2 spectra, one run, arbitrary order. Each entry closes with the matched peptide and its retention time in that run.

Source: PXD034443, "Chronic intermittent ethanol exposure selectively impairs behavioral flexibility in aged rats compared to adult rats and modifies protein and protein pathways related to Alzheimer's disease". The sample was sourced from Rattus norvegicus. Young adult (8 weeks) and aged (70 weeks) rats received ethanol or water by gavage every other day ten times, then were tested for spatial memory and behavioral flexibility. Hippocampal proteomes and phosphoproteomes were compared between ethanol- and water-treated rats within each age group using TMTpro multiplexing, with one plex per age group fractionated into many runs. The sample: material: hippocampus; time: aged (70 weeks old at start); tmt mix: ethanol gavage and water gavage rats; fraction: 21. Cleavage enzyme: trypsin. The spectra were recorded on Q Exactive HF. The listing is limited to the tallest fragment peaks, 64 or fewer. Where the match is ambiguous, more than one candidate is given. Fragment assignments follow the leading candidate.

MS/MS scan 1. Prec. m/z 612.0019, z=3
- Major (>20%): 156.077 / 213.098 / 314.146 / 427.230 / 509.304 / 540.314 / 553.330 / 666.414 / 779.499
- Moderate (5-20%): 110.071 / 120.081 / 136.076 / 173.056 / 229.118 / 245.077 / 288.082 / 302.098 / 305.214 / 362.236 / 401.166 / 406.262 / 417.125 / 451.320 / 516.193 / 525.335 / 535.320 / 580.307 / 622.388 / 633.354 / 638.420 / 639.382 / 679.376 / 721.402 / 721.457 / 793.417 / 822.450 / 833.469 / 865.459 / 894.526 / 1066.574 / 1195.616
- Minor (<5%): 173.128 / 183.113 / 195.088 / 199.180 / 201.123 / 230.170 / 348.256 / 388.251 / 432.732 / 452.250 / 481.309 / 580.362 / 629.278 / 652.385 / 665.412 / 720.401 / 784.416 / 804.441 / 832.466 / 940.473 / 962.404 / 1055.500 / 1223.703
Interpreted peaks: 156.08 y1; 213.10 y2; 314.15 y3; 427.23 y4; 540.31 y5; 639.38 y6; 940.47 y9; 1055.50 y10; 406.26 b1; 553.33 b2; 666.41 b3; 779.50 b4; 894.53 b5; 1066.57 b7; 1195.62 b8; 195.09 y2-H2O; 535.32 b2-H2O; 525.34 a2; 638.42 a3; 173.06 internal DG; 201.12 internal LD-CO; 229.12 internal LD; 245.08 internal DE; 288.08 internal DGD; 302.10 internal GDE; 401.17 internal LDGD; 417.13 internal DGDE; 110.07 immonium H; 120.08 immonium F; 305.21 tag ion
ID: [+304.2071]-TFLLDGDEVIITGH
Probability correct: 0.99
RT: 91.3 min

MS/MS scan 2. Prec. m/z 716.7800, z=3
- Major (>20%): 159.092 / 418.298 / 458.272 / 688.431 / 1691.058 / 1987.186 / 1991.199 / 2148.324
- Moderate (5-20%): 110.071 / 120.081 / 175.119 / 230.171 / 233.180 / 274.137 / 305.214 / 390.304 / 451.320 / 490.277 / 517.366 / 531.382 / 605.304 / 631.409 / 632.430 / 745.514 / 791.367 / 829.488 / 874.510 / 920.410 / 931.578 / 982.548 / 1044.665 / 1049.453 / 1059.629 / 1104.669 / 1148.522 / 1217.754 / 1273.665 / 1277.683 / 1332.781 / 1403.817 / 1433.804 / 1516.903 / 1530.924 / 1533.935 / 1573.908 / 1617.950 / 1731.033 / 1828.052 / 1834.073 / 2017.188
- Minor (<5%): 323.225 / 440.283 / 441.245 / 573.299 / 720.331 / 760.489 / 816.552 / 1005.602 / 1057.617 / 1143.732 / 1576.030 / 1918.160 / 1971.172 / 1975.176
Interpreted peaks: 175.12 y1; 458.27 y4; 573.30 y5; 1005.60 y6; 1104.67 y7; 1217.75 y8; 1332.78 y9; 1403.82 y10; 1516.90 y11; 1617.95 y12; 1731.03 y13; 418.30 b1; 531.38 b2; 632.43 b3; 745.51 b4; 816.55 b5; 931.58 b6; 1044.67 b7; 1143.73 b8; 1576.03 b9; 1691.06 b10; 441.25 y4-NH3; 390.30 a1; 2148.32 precursor; 760.49 internal DIVK[+304.2071]; 305.21 tag ion
ID: [+304.2071]-IITLADIVK[+304.2071]DPVSR
Probability correct: 0.99
RT: 87.3 min